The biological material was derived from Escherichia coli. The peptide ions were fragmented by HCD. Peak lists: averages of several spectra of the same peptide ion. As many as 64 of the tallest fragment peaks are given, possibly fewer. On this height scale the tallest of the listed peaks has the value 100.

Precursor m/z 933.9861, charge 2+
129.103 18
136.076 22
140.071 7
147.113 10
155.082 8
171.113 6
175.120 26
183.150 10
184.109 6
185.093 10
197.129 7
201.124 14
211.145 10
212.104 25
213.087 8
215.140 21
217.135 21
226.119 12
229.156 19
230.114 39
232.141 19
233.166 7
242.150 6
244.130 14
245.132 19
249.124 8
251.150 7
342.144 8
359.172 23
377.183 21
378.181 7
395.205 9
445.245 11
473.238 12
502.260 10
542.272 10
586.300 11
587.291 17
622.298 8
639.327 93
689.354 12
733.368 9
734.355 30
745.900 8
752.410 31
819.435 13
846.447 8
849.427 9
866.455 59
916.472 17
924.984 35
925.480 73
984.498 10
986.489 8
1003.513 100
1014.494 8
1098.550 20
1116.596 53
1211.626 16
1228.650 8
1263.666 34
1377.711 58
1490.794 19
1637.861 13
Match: QTFINFLHNLPFYGR - very strong, 99%
Modifications: none
Formula: C90H127N23O21
Share of listed intensity explained: 81%
Bonds covered: 13 of 14
Species: Escherichia coli
Order not fixed by the main ion series: Q1-T2
What each peak is:
1003.513,y8
639.327,y5
925.480,prec-NH3^2
866.455,y7
1377.711,y11
1116.596,y9
230.114,b2
924.984,prec-H2O^2
1263.666,y10
752.410,y6
734.355,b6-NH3
175.120,y1
212.104,b2-H2O
359.172,b3-H2O
136.076,immonium Y
377.183,b3
217.135,int PF-CO
245.132,int PF
1490.794,y12
232.141,y2
1211.626,b10-NH3
819.435,y13^2
1637.861,y13
689.354,y11^2
473.238,b4-NH3
586.300,b5-H2O
542.272,y4
211.145,int LP
183.150,int LP-CO
502.260,y8^2
984.498,b8-NH3
395.205,y3
849.427,y7-NH3
733.368,b6-H2O
213.087,b2-NH3
1228.650,b10
745.900,y12^2
622.298,y5-NH3
986.489,y8-NH3
846.447,b7-H2O
249.124,int TF
251.150,int LH
378.181,y3-NH3